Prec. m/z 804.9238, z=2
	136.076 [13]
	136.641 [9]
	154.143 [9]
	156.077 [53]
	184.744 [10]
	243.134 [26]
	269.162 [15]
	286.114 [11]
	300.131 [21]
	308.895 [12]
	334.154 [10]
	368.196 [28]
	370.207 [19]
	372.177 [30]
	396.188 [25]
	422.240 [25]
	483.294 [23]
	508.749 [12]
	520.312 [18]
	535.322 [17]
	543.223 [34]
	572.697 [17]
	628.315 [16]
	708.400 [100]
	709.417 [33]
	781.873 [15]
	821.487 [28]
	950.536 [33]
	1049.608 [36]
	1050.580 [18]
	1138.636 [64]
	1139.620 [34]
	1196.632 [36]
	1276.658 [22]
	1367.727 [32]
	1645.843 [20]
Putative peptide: QNGIM(+15.99)VELPQLTIH
Estimated confidence: confident
PTMs: oxidation on M5 | Chemical formula: C70H117N19O22S | Calculated mass: 1607.8341 Da | Backbone bonds with an ion: 10 of 13 | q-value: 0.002 | Protein: Plasma alpha-L-fucosidase (FUCA2, Q9BTY2) | Species: Homo sapiens | Measured neutral mass: 1607.833 Da
Identified fragments:
mz,ion
156.08,y1 +H
269.16,y2 +I
370.21,y3 +T
483.29,y4 +L
708.40,y6 +PQ
821.49,y7 +L
950.54,y8 +E
1049.61,y9 +V
1196.63,y10 +M(+15.99)
300.13,b3 +QNG
396.19,b4-NH3
543.22,b5-NH3
243.13,internal EL

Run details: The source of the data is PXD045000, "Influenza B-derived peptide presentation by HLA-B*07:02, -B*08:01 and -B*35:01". The biological source of the sample is Homo sapiens. Sample details: strain: C1R.B*07:02; material: B-lymphoblastoid cells; genotype: transfected with HLA-B*07:02; treatment: uninfected; extract: HLA class I peptides immunopurified with W6/32 antibody; fraction: pool 2. Was there a digestion step? No, the peptides were measured without protease treatment. Spectra were acquired on Q Exactive.